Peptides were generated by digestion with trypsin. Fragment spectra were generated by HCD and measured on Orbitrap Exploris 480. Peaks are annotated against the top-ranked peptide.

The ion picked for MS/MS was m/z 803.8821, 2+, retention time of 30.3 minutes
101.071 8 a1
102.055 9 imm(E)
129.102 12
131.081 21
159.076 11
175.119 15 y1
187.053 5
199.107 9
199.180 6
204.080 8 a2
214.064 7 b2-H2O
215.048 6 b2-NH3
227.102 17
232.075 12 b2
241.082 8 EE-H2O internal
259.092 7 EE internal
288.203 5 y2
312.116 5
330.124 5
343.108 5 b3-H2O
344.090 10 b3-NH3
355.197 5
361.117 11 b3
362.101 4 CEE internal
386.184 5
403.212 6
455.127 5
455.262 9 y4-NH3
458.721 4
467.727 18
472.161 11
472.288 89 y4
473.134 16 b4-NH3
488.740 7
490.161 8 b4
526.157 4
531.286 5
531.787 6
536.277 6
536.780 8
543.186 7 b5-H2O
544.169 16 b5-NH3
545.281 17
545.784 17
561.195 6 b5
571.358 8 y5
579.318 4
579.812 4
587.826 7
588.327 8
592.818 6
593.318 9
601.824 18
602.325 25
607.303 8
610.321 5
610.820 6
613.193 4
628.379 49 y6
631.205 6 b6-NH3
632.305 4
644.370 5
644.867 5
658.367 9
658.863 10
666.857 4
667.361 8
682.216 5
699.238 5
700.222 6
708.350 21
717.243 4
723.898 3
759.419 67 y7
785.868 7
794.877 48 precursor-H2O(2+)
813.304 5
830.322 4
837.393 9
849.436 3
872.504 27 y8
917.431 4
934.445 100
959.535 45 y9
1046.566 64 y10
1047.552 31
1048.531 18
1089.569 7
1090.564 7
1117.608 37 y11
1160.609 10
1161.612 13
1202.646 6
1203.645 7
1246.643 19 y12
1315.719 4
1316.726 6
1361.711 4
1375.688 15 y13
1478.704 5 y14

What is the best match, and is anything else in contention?
QCEEASSIMGVPSLR, 99%
Apparently also in the isolation window: SAPEKNYKDTILLPETGFPMR, 3+, precursor 803.08. Ions: 159.08 is b2 | 403.21 is y3 | 607.30 is y5 | 708.35 is y6 | 837.39 is y7 | 934.45 is y8 | 1160.61 is y10